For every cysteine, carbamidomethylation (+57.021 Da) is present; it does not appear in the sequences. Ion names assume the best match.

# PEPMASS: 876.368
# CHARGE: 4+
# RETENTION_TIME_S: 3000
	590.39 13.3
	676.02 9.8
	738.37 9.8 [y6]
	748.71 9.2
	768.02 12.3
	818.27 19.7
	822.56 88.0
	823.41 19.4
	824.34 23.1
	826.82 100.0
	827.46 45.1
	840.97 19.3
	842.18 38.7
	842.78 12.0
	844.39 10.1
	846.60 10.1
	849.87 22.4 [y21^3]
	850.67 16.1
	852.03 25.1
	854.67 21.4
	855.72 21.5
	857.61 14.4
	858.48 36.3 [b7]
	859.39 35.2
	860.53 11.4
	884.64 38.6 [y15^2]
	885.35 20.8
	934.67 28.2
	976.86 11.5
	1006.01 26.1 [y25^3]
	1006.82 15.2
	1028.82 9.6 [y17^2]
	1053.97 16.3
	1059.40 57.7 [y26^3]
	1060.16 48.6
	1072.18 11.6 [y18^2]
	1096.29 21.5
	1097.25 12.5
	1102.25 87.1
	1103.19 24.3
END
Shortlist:
1. VVQCSQRPCEDSCQPGFSYVLHEGECCGR as its M+1 isotope - 0.55

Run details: Enzyme used for proteolysis: trypsin. Fragmentation = CID. Fragment m/z values are accurate only to about 0.5.